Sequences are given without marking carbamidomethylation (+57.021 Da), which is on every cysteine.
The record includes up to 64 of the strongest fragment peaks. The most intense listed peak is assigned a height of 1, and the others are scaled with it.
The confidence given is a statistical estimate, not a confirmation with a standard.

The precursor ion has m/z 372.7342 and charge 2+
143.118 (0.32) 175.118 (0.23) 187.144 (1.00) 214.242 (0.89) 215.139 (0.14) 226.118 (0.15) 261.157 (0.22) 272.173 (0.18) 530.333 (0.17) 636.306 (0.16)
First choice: TIVAVNK, very likely
Chemical formula: C33H61N9O10 | Precursor mass error: -0.4 ppm | Bonds covered: 2 of 6 | Taxon: Mycobacterium tuberculosis | Precursor neutral mass: 743.454 Da | Order taken from the database: T1-I2, V3-V5, N6-K7
Annotation: 187.14 is a2; 215.14 is b2; 261.16 is y2; 530.33 is y5

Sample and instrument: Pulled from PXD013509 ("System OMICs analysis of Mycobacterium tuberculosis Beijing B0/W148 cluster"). Sample species: Mycobacterium tuberculosis. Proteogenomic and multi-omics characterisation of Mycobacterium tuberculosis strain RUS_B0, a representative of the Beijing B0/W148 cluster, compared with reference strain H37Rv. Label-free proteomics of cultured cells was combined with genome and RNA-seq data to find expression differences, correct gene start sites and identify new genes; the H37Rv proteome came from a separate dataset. Digestion: trypsin. These spectra were measured on Q Exactive.